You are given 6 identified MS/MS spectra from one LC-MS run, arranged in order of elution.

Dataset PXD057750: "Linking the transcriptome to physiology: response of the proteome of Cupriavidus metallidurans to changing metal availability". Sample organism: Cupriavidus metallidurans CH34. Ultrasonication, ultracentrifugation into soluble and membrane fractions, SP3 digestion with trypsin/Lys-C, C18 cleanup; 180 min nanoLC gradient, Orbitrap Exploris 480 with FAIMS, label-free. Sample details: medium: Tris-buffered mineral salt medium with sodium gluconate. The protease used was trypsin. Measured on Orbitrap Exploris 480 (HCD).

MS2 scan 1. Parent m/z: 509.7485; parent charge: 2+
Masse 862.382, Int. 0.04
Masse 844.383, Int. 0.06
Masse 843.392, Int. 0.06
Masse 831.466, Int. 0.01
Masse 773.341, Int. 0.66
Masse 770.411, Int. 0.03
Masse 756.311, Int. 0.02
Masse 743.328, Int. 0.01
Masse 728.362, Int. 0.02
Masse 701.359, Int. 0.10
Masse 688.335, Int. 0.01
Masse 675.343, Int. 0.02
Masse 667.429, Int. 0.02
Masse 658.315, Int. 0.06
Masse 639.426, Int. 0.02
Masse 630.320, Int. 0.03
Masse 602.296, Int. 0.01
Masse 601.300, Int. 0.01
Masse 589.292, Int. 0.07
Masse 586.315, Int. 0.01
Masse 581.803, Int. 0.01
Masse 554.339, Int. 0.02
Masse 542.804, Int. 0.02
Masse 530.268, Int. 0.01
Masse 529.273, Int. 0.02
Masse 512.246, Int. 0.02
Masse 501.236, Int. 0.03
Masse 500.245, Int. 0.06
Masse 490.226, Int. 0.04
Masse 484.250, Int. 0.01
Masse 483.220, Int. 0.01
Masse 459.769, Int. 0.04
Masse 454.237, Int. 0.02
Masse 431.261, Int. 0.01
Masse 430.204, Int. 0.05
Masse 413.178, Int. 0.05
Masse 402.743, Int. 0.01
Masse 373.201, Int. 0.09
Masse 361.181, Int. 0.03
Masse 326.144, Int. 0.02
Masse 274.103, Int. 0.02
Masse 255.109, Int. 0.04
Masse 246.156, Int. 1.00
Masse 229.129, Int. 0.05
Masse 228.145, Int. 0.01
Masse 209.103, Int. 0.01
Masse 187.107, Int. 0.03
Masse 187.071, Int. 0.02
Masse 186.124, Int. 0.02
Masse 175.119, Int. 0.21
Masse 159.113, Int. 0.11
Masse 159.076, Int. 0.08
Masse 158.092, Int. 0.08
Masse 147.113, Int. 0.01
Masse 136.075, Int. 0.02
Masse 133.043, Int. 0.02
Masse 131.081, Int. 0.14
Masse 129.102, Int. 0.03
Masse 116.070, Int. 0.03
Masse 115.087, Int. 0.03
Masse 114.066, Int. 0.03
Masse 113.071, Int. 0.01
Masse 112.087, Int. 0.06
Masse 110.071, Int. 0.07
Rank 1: SADRVEDAR, very strong, 99%
Formula: C39H67N15O17 | Monoisotopic mass: 1017.4839 Da | Explained intensity: 76% | Backbone bonds with an ion: 7 of 8 | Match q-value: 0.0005 | Neutral mass: 1017.482 Da | Residues whose order the peaks leave open: S1-A2
Ions assigned:
112.09: imm. R-NH3
131.08: a2
158.09: y1-NH3
159.08: b2
175.12: y1
187.07: int. AD
228.15: y2-H2O
229.13: y2-NH3
246.16: y2
274.10: b3
361.18: y3
373.20: y6(2+)
413.18: b4-NH3
430.20: b4
490.23: y4
500.25: int. DRVE
501.24: p-NH3(2+)
512.25: b5-NH3
529.27: b5
589.29: y5
630.32: a6
658.32: b6
728.36: y6-NH3
756.31: b7-NH3
773.34: b7
843.39: y7-NH3
844.38: b8

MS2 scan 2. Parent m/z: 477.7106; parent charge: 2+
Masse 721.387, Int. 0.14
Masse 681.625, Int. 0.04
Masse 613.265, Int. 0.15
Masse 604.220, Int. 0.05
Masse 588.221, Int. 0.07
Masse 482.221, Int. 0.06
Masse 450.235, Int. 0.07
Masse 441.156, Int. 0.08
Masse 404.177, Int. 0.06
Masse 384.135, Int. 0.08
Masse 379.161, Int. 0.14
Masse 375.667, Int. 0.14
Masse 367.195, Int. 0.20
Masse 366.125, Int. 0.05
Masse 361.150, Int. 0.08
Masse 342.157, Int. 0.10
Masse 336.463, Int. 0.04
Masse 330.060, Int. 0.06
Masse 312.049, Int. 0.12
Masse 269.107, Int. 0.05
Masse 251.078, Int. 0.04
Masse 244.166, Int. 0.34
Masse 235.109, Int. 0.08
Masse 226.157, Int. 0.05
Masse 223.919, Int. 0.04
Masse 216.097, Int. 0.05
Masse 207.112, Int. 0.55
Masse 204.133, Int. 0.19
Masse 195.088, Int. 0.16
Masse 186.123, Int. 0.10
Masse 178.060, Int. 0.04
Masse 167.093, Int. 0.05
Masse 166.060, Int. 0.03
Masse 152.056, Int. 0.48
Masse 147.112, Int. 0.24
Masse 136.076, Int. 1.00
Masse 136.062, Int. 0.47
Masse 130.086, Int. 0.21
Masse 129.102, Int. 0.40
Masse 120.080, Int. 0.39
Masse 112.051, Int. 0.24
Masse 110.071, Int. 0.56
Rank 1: FGHMDYGK, very strong, 99%
Formula: C43H59N11O12S | Monoisotopic mass: 953.4065 Da | Explained intensity: 57% | Backbone bonds with an ion: 7 of 7 | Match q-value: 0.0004 | Neutral mass: 953.407 Da | Residues whose order the peaks leave open: none
Ions assigned:
110.07: imm. H
120.08: imm. F
129.10: y1-H2O
130.09: y1-NH3
136.08: imm. Y
147.11: y1
167.09: int. GH-CO
186.12: y2-H2O
195.09: int. GH
204.13: y2
269.11: int. HM
342.16: b3
367.20: y3
375.67: y6(2+)
384.14: int. HMD
404.18: y7(2+)
441.16: int. GHMD
482.22: y4
588.22: b5
613.27: y5

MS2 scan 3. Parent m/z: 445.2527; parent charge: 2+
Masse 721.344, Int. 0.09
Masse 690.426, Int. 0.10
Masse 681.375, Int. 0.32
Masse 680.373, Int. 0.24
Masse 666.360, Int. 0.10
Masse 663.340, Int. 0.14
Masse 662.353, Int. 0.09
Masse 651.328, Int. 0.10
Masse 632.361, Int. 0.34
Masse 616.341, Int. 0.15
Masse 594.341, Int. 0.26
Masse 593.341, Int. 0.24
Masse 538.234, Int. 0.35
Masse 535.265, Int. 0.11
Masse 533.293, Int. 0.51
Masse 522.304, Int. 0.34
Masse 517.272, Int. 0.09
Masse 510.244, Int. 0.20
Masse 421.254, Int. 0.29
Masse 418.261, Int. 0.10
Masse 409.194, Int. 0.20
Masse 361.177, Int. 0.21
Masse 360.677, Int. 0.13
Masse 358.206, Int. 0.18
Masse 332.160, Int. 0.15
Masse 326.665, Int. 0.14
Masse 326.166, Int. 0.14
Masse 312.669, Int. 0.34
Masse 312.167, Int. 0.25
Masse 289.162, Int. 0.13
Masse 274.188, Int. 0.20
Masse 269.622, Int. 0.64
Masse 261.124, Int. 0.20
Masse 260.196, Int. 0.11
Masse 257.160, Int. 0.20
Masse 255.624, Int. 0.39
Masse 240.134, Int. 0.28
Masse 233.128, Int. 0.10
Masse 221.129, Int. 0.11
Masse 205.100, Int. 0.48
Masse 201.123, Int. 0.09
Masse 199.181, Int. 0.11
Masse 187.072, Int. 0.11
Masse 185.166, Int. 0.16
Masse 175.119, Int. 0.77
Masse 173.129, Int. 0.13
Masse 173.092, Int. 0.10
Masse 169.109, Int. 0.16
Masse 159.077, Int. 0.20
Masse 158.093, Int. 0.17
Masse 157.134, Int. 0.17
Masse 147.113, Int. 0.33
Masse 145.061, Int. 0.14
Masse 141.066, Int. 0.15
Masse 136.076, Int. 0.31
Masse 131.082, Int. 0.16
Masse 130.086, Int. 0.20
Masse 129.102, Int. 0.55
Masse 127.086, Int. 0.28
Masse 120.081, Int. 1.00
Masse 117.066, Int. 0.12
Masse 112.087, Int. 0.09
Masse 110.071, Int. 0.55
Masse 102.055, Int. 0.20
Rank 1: GSLVN[Deamidated]GTIK, strong, 90%
Formula: C38H68N10O14 | Monoisotopic mass: 888.4916 Da | Explained intensity: 18% | Backbone bonds with an ion: 6 of 8 | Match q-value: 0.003 | Neutral mass: 888.491 Da | Residues whose order the peaks leave open: G1-S2, G6-T7
Ions assigned:
117.07: a2
129.10: y1-H2O
130.09: y1-NH3
145.06: b2
147.11: y1
201.12: y4-NH3(2+)
240.13: b3-H2O
260.20: y2
418.26: y4
533.29: y5
632.36: y6

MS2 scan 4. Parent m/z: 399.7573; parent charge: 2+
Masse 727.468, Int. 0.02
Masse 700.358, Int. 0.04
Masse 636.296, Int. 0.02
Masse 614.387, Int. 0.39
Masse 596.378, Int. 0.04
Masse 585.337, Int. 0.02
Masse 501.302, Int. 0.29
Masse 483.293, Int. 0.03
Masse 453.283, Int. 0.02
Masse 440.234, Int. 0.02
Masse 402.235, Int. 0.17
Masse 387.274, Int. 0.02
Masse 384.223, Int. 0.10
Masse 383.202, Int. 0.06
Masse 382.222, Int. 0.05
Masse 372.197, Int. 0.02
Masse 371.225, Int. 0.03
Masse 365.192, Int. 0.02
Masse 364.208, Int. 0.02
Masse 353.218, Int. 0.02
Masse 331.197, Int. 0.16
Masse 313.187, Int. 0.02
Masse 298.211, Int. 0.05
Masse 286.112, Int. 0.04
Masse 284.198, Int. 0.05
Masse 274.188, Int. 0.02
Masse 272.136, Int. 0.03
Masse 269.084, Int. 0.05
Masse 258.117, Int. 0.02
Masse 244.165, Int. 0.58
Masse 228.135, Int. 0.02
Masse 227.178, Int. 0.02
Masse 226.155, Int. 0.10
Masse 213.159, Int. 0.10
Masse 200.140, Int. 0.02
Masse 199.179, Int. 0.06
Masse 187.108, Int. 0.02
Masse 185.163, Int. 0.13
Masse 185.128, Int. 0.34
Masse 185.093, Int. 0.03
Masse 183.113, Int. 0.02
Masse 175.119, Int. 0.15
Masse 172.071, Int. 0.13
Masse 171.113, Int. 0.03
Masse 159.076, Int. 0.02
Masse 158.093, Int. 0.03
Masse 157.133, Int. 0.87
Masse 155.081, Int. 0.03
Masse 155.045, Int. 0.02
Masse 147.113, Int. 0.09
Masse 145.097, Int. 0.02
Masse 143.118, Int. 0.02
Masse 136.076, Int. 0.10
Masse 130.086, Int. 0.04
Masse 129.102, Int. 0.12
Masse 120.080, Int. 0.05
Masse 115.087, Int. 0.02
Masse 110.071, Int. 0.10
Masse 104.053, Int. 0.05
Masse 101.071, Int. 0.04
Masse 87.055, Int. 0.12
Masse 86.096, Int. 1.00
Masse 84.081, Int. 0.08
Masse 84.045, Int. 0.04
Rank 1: ALLVASPK, very strong, 99%
Formula: C37H67N9O10 | Monoisotopic mass: 797.5011 Da | Explained intensity: 76% | Backbone bonds with an ion: 7 of 7 | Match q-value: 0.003 | Neutral mass: 797.500 Da | Residues whose order the peaks leave open: none
Ions assigned:
84.08: imm. K-NH3
86.10: imm. L/I
129.10: y1-H2O
130.09: y1-NH3
143.12: int. VA-CO
147.11: y1
157.13: a2
159.08: int. AS
171.11: int. VA
185.09: int. SP
185.13: b2
185.16: int. LV-CO
213.16: int. LV
226.16: y2-H2O
244.17: y2
284.20: int. LVA
298.21: b3
313.19: y3-H2O
331.20: y3
384.22: y4-H2O
402.24: y4
483.29: y5-H2O
501.30: y5
596.38: y6-H2O
614.39: y6
727.47: y7

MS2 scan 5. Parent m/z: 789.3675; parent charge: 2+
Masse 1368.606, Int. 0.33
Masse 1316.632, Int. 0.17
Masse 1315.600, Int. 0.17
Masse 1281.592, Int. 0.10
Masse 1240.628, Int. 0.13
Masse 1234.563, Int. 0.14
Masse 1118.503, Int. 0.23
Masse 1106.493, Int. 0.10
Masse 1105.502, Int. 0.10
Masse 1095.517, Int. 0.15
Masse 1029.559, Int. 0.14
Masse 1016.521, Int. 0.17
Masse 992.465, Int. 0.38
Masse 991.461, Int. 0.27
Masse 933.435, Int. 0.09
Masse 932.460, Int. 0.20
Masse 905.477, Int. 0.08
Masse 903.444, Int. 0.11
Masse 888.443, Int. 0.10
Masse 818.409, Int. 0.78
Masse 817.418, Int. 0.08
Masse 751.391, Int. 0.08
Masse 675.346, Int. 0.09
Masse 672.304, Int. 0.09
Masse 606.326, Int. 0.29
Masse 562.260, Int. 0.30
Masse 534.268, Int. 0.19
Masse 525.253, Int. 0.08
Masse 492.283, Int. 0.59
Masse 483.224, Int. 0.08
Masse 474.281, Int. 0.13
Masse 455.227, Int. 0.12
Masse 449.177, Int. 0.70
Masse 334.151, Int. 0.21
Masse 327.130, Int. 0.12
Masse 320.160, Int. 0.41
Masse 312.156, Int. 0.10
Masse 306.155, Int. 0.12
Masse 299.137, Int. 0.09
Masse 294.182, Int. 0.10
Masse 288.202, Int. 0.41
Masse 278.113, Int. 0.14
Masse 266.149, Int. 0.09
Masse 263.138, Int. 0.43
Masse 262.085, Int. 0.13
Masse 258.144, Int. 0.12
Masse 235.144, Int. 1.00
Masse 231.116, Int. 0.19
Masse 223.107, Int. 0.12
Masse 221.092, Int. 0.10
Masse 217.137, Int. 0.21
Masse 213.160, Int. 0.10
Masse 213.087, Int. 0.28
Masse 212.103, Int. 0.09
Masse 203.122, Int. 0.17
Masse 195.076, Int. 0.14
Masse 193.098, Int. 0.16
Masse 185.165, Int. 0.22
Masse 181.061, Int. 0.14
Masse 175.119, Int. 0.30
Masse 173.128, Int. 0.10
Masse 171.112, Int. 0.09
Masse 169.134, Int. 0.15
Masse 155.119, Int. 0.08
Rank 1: YVGYYNPN[Deamidated]NPTFK, strong, 90%
Formula: C75H100N16O22 | Monoisotopic mass: 1576.7198 Da | Explained intensity: 35% | Backbone bonds with an ion: 8 of 12 | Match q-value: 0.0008 | Neutral mass: 1576.720 Da | Residues whose order the peaks leave open: Y1-V2, P7-N8, P10-T11, F12-K13
Ions assigned:
235.14: a2
263.14: b2
294.18: y2
320.16: b3
327.13: int. NPN[Deamidated]
455.23: a4
483.22: b4
492.28: y4
606.33: y5
672.30: int. PN[Deamidated]NPTF
818.41: y7
932.46: y8
1095.52: y9
1315.60: y11

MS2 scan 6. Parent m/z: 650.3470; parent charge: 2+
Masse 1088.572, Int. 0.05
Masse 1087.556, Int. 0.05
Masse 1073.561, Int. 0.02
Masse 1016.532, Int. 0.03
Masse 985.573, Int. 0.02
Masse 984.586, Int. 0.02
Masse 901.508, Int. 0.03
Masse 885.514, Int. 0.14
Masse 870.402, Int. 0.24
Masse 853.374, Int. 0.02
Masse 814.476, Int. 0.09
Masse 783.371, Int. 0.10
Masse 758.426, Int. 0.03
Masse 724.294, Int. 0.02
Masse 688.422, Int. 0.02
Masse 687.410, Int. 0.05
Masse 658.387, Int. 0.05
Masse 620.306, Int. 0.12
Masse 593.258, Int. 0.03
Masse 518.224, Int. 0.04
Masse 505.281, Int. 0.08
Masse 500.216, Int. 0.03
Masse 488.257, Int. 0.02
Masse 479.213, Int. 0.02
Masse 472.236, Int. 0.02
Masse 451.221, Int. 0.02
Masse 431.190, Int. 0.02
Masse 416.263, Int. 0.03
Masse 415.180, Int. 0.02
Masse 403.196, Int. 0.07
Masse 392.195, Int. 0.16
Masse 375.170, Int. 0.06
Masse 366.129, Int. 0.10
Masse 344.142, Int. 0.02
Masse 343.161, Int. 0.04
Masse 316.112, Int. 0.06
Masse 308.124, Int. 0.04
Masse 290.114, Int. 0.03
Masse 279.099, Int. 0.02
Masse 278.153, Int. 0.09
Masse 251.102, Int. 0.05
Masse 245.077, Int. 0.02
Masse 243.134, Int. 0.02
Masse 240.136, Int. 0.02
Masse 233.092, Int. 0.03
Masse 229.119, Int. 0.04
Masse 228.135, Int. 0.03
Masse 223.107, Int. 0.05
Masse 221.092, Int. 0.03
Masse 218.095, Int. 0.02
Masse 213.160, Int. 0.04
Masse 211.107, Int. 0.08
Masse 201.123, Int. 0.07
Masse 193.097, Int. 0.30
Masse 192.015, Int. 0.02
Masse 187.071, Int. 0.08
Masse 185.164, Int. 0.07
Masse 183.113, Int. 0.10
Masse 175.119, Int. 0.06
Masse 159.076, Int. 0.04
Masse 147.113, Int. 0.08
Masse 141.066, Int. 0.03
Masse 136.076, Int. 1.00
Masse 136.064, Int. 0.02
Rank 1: AN[Deamidated]EVAGVIEQIR, strong, 85%; or anything else, very weak, 15%
Formula: C55H94N16O20 | Monoisotopic mass: 1298.6830 Da | Explained intensity: 13% | Backbone bonds with an ion: 7 of 11 | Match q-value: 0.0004 | Neutral mass: 1298.679 Da | Residues whose order the peaks leave open: A1-N2, G6-V7, I8-E9, Q10-I11
Ions assigned:
159.08: a2
175.12: y1
187.07: b2
316.11: b3
415.18: b4
416.26: y3
658.39: y5
814.48: y7
885.51: y8
984.59: y9